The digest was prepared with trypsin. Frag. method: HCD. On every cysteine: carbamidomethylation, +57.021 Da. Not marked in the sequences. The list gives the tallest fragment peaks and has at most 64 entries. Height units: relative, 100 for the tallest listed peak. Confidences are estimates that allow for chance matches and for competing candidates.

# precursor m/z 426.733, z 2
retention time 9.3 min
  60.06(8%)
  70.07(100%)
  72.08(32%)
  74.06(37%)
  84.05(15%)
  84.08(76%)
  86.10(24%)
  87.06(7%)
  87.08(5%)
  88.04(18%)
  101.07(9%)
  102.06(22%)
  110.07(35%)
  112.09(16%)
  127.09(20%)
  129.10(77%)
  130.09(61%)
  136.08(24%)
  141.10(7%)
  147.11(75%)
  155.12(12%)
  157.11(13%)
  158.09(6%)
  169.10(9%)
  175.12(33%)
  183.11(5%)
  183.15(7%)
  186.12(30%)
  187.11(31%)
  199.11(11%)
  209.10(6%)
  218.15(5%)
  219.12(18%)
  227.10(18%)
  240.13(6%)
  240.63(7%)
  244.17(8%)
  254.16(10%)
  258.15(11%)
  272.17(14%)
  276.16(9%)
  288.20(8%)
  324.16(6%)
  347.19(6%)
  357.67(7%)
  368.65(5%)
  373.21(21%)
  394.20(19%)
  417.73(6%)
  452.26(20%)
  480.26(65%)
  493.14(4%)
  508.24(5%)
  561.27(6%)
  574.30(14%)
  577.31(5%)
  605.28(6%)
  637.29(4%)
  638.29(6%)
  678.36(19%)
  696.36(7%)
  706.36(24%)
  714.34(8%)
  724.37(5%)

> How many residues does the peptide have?
It contains 7 residues.

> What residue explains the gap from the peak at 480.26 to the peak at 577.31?
The spacing comes out at 97.05. That corresponds to proline (P), residue mass 97.05.

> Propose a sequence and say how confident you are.
RPPEPEK [secure, 99%]

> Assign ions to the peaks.
Imm-P (70.07), Imm-E-H2O (84.05), Imm-K-NH3 (84.08), Imm-E (102.06), Imm-R-NH3 (112.09), y1-H2O (129.10), y1-NH3 (130.09), y1 (147.11), b4^2 (240.63), b2 (254.16), y2-H2O (258.15), y2 (276.16), int. PPE (324.16), y3 (373.21), precursor-H2O^2 (417.73), a4 (452.26), b4 (480.26), b5 (577.31), a6 (678.36), y6 (696.36), b6 (706.36)

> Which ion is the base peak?
What appears at m/z 70.07 is Imm-P, namely the immonium ion of proline.

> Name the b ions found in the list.
b2, b4, b5 and b6.

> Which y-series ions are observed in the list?
y1, y2, y3 and y6.

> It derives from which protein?
Formin-like protein 1 (FMNL1, O95466), residues 458 to 464.